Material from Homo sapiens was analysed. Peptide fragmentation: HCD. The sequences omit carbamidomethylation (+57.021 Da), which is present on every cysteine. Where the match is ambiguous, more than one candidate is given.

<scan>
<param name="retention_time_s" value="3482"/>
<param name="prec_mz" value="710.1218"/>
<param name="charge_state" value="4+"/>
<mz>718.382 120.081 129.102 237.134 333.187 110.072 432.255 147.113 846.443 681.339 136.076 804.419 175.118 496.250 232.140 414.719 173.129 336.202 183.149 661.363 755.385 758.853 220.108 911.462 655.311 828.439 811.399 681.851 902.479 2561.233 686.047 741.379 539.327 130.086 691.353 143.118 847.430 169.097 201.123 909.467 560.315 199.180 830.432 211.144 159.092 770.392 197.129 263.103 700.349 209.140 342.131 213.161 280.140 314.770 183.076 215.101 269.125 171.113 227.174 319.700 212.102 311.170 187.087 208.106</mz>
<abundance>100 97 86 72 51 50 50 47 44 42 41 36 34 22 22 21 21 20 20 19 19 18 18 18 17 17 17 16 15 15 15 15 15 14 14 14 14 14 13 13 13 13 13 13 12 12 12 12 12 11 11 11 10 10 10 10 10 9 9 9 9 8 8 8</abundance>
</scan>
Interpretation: VHVDGFIANVAHTFVVDVAQGTQVTGR
Confidence: 99%
Not ruled out: none found
PTMs: none
Calculated mass: 2836.4620 Da
Bonds covered: 13 of 26
Taxon: Homo sapiens
Neutral mass: 2836.458 Da
Order not shown by the fragments: V1-H2, D4-F6, I7-V15, V16-D17, V18-A19
Matched peaks:
immonium H	110.072
immonium F	120.081
int(VA-CO)	143.118
int(VA)	171.113
int(VT-CO)	173.129
y1	175.118
int(VT)	201.123
a2	209.140
int(VD)	215.101
y2	232.140
b2	237.134
y3	333.187
b3	336.202
y8-H2O++	414.719
y4	432.255
y5	560.315
b6	655.311
y6	661.363
y7	718.382
b15++	804.419
y8-H2O	828.439
y8	846.443
b17++	911.462